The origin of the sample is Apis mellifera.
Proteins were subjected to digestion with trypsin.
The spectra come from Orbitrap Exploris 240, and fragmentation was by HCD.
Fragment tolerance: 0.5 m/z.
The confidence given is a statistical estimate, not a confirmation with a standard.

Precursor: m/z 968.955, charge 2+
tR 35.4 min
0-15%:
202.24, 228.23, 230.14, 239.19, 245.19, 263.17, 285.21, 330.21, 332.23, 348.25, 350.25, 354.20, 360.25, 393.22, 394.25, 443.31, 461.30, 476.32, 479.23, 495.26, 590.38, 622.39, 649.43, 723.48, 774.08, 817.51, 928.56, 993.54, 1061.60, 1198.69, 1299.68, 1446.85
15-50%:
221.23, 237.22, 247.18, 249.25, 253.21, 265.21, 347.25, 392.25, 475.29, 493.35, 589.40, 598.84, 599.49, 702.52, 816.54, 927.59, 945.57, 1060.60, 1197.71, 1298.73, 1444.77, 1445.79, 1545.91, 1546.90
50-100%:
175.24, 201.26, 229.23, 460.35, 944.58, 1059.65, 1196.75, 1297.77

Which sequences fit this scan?
DIYTFTHDQNLEIGDR
Est. probability: 99%

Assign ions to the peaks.
201.26 (a2), 1059.65 (y9), 229.23 (b2), 1196.75 (y10), 944.58 (y8), 175.24 (y1), 1297.77 (y11), 460.35 (y4), 347.25 (y3), 1298.73 (y11 isotope), 1060.60 (y9 isotope), 1197.71 (y10 isotope), 945.57 (y8 isotope), 475.29 (b4-H2O), 392.25 (b3), 1444.77 (y12), 1445.79 (y12 isotope), 493.35 (b4), 816.54 (y7), 1546.90 (y13 isotope), 589.40 (y5), 598.84 (y10 2+), 927.59 (y8-NH3), 1545.91 (y13), 702.52 (y6), 330.21 (y3-NH3), 461.30 (y4 isotope), 476.32 (b4-H2O isotope), 649.43 (y11 2+), 817.51 (y7 isotope), 928.56 (y8-NH3 isotope), 443.31 (y4-NH3), 622.39 (b5-H2O), 723.48 (b6-H2O), 993.54 (b8), 393.22 (b3 isotope)